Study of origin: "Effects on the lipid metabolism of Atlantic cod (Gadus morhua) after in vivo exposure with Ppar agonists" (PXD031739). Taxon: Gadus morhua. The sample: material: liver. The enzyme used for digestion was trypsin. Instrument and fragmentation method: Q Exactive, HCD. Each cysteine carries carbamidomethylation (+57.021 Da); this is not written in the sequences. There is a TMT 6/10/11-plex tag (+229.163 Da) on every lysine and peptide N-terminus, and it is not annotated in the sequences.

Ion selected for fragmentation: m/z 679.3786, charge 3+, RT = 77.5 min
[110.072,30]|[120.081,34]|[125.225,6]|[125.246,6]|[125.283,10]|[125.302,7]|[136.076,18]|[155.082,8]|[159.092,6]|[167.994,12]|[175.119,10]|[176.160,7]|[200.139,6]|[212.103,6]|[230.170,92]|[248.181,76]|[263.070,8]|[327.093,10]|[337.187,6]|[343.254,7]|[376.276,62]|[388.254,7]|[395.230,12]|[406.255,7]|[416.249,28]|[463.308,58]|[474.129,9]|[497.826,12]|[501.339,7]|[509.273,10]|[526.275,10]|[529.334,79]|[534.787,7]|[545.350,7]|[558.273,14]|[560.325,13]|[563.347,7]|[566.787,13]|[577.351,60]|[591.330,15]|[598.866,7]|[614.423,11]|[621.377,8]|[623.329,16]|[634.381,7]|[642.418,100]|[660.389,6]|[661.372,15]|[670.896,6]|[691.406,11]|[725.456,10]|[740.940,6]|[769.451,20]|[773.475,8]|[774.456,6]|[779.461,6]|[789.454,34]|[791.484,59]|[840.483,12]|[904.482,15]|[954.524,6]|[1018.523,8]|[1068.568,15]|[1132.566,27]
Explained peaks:
159.092 W immonium
230.170 intact tag
263.070 int(M[Oxidation]D)
376.276 y1
388.254 a1
416.249 b1
463.308 y2
501.339 a2
529.334 b2
560.325 y3-NH3
577.351 y3
614.423 a3
642.418 b3
660.389 y4-H2O
661.372 y4-NH3
725.456 b4-CH4SO
773.475 y5-H2O
774.456 y5-NH3
789.454 b4
791.484 y5
840.483 b5-CH4SO
904.482 b5
954.524 b6-CH4SO
1018.523 b6
1068.568 b7-CH4SO
1132.566 b7
Potential peptides: {"WLIM[Oxidation]DNNLLTNSK": "99%"}
Modified residues: oxidation on M4 | Formula: C85[13C]8H152N20[15N]2O26S | Precursor mass error: -1.9 ppm | Explained intensity: 62% | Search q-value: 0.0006 | Protein's organism: Gadus morhua | Neutral mass: 2035.114 Da